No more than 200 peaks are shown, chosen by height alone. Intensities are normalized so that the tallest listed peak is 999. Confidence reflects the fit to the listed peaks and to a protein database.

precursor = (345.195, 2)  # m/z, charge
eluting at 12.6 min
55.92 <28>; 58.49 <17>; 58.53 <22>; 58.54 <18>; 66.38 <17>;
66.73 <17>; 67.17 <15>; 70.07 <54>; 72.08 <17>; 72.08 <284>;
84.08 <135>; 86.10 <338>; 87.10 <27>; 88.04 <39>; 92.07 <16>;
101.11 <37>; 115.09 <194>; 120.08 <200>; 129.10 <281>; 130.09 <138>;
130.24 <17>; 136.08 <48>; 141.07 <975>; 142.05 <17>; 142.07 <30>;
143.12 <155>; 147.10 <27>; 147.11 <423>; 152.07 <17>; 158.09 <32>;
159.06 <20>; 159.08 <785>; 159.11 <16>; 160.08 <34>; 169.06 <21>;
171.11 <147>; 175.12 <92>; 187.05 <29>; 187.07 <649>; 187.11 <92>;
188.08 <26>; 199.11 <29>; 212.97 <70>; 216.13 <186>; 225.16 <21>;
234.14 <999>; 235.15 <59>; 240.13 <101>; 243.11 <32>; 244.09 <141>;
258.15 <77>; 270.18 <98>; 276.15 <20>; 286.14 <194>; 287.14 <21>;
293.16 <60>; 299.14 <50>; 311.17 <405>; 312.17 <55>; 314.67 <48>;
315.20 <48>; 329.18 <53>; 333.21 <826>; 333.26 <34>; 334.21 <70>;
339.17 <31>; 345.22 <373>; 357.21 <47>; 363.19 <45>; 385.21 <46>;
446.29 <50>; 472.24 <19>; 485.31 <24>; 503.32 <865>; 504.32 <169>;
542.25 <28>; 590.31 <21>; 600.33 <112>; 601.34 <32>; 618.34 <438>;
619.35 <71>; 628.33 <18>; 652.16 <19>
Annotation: y1 +K = 147.11; y2 +S = 234.14; y3 +V = 333.21; y4 +I = 446.29; y5 +G = 503.32; y6 +D = 618.34; b2 +AD = 187.07; b3 +G = 244.09; y1-H2O = 129.10; y1-NH3 = 130.09; y2-H2O = 216.13; y3-H2O = 315.20; y5-H2O = 485.31; y6-H2O = 600.33; b2-H2O = 169.06; b4-H2O = 339.17; a2 = 159.08; int. GI-CO = 143.12; int. VS-CO = 159.11; int. GI = 171.11; int. VS = 187.11; int. GIV = 270.18; int. DGI = 286.14; int. GIVS = 357.21; int. DGIV = 385.21; imm. V = 72.08; imm. K-NH3 = 84.08; imm. L/I = 86.10; imm. D = 88.04; imm. K = 101.11; imm. L/I 13C = 87.10; a2 13C = 160.08; b2 13C = 188.08; y2 13C = 235.15; int. DGI 13C = 287.14; y3 13C = 334.21; y5 13C = 504.32; y6-H2O 13C = 601.34; y6 13C = 619.35
Peptide candidates:
1) ADGIVSK (0.99)
Mods: none | Molecular formula: C29H52N8O11 | Calculated mass: 688.3756 Da | Share of listed intensity explained: 70% | Bonds covered: 6 of 6 | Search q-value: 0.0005 | Source protein: Small ribosomal subunit protein eS21 (RPS21, Q32PB8) | Location: 75-81 | Species: Bos taurus | Observed mass: 688.375 Da | Residues whose order the peaks leave open: none

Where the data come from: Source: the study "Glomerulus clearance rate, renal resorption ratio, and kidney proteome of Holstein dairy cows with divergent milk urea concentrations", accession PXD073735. Sample source (organism): Bos taurus. Sample conditions: strain: German Holstein; material: kidney cortex and medulla; medium: total mixed ration, 15% crude protein. Proteins were proteolysed with trypsin. Analysis was carried out on Q Exactive HF.